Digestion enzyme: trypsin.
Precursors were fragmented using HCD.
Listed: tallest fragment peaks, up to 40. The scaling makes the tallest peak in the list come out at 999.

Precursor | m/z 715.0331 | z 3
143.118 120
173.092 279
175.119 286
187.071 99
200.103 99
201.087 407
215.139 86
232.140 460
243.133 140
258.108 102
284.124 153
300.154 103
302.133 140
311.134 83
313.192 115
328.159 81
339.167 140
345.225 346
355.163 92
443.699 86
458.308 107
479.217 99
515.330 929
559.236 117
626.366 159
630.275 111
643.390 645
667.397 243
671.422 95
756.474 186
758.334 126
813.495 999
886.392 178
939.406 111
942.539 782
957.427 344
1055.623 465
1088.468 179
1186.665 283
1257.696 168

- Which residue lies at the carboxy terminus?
  It is arginine (R).

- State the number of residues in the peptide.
  Length: 21 residues.

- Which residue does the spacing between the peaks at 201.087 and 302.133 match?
  The peaks are 101.046 apart, matching threonine (T) with residue mass 101.048.

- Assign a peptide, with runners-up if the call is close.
  AETAGEAQQAMLEGLQGILGR
Probability: 0.99

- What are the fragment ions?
  813.495 -> y8 | 515.330 -> y5 | 942.539 -> y9 | 643.390 -> y6 | 1055.623 -> y10 | 232.140 -> y2 | 201.087 -> b2 | 345.225 -> y3 | 957.427 -> b10 | 175.119 -> y1 | 1186.665 -> y11 | 173.092 -> a2 | 756.474 -> y7 | 1088.468 -> b11 | 886.392 -> b9 | 1257.696 -> y12 | 626.366 -> y6-NH3 | 284.124 -> b3-H2O | 243.133 -> internal LE | 302.133 -> b3 | 758.334 -> b8 | 559.236 -> b6 | 630.275 -> b7 | 458.308 -> y4 | 300.154 -> internal LEG | 258.108 -> internal AGE | 200.103 -> internal AQ | 187.071 -> internal GE | 355.163 -> b4-H2O | 215.139 -> internal LE-CO

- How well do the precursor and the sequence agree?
  The theoretical value, m/z 715.0319, yields a relative error of +1.7 ppm.

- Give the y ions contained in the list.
  y1, y2, y3, y4, y5, y6, y7, y8, y9, y10, y11 and y12.

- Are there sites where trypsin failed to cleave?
  No missed cleavages.